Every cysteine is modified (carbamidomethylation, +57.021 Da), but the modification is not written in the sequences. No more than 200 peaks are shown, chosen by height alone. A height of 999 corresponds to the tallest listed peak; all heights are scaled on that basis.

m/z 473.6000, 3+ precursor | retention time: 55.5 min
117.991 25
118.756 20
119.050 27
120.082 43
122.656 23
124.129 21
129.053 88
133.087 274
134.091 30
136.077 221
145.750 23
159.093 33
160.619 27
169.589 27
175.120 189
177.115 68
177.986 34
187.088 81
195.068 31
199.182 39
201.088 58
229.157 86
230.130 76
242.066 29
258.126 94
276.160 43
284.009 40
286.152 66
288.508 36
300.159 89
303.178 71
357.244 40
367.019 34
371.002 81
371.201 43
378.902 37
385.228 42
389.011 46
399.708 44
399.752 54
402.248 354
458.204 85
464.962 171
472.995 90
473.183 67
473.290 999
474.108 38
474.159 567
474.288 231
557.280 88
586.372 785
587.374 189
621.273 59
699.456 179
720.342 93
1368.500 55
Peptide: AWAEVYIIAVQR
Conf.: very high, 99%
Modified residues: none
Chemical formula: C67H103N17O17
Precursor error: +4.5 ppm
Matched intensity: 42%
Species: Homo sapiens
Residues whose order the peaks leave open: A1-W2, A3-E4, I8-A9
Fragment ions: 586.37 y5, 402.25 y3, 136.08 immonium Y, 175.12 y1, 587.37 y5 M+1, 699.46 y6, 258.13 b2, 720.34 b6, 300.16 int(AEV), 557.28 b5, 458.20 b4, 230.13 a2, 303.18 y2, 286.15 y2-NH3, 201.09 int(AE), 385.23 y3-NH3, 159.09 immonium W

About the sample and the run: The sample was sourced from Homo sapiens. Digestion: trypsin. MS2 fragmentation method: HCD.